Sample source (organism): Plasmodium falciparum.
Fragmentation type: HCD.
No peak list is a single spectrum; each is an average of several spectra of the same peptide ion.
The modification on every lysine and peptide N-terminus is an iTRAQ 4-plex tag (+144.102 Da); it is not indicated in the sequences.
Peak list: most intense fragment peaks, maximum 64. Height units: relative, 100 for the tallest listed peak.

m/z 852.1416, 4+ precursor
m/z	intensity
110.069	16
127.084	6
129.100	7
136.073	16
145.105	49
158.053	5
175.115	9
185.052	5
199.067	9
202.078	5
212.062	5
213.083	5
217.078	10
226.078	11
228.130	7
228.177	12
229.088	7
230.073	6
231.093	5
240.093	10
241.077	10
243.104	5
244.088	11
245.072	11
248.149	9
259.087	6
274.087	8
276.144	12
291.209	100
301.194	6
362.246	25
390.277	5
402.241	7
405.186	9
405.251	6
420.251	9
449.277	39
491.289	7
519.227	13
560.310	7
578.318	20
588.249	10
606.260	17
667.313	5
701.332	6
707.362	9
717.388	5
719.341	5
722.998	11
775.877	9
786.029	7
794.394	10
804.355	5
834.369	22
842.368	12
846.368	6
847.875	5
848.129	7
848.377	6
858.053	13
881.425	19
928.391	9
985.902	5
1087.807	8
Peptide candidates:
1. MENSIDSELKDSEREDENDSSEESAK | 0.99
Order not shown by the fragments: S7-E8, L9-K10, S12-D16, E17-D19
Fragment matches:
145.105	intact tag
199.067	int. SE-H2O
202.078	int. NS
217.078	int. SE
226.078	int. EN-H2O
230.073	int. ND
231.093	int. EE-CO
241.077	int. EE-H2O
244.088	int. EN
245.072	int. ED
248.149	a1
259.087	int. EE
276.144	b1
291.209	y1
362.246	y2
405.186	b2
449.277	y3
519.227	b3
560.310	y4-H2O
578.318	y4
588.249	b4-H2O
606.260	b4
701.332	b5-H2O
707.362	y5
719.341	b5
722.998	b16+++
775.877	b11++
786.029	y18+++
794.394	y6
834.369	b6
842.368	b19+++
847.875	precursor-NH3++++
848.129	precursor-NH3++++ 13C
848.377	precursor-NH3++++ 13C2
858.053	y20+++
881.425	y7
928.391	y15++
985.902	y16++